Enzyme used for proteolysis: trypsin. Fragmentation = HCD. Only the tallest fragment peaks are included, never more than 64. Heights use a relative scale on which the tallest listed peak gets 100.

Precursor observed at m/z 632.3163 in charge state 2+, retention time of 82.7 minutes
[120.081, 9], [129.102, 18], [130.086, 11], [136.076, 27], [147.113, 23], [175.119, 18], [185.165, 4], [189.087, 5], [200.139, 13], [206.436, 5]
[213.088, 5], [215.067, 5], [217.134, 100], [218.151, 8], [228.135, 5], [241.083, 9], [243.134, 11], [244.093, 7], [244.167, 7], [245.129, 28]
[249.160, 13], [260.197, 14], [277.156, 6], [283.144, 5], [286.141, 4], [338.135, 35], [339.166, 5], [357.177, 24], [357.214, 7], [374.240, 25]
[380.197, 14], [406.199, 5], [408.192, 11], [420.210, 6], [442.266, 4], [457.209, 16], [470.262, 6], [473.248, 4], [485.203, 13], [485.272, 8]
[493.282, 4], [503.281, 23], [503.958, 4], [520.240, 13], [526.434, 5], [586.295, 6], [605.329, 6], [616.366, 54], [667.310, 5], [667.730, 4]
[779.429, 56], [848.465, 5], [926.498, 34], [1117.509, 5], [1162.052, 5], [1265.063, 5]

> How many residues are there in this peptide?
10 residues long.

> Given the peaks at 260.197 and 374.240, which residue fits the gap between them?
The step is 114.043; asparagine (N) has residue mass 114.043 and matches it.

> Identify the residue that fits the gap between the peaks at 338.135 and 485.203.
The gap amounts to 147.068; the matching residue is phenylalanine (F) at residue mass 147.068.

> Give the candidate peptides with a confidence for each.
[-17.0265]-QEPFYLENIK - very strong

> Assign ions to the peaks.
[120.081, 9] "F immonium", [129.102, 18] "y1-H2O", [130.086, 11] "y1-NH3", [136.076, 27] "Y immonium", [147.113, 23] "y1", [175.119, 18] "?", [185.165, 4] "?", [189.087, 5] "?", [200.139, 13] "int NI-CO", [206.436, 5] "?"
[213.088, 5] "a2", [215.067, 5] "?", [217.134, 100] "int PF-CO", [218.151, 8] "?", [228.135, 5] "int NI", [241.083, 9] "b2", [243.134, 11] "int LE", [244.093, 7] "int EN", [244.167, 7] "?", [245.129, 28] "int PF"
[249.160, 13] "int YL-CO", [260.197, 14] "y2", [277.156, 6] "int YL", [283.144, 5] "?", [286.141, 4] "?", [338.135, 35] "b3", [339.166, 5] "int LEN-H2O", [357.177, 24] "int LEN", [357.214, 7] "y3-NH3", [374.240, 25] "y3"
[380.197, 14] "?", [406.199, 5] "int YLE", [408.192, 11] "int PFY", [420.210, 6] "?", [442.266, 4] "?", [457.209, 16] "a4", [470.262, 6] "int LENI", [473.248, 4] "?", [485.203, 13] "b4", [485.272, 8] "y4-H2O"
[493.282, 4] "?", [503.281, 23] "y4", [503.958, 4] "?", [520.240, 13] "int YLEN", [526.434, 5] "?", [586.295, 6] "?", [605.329, 6] "?", [616.366, 54] "y5", [667.310, 5] "?", [667.730, 4] "?"
[779.429, 56] "y6", [848.465, 5] "?", [926.498, 34] "y7", [1117.509, 5] "?", [1162.052, 5] "?", [1265.063, 5] "?"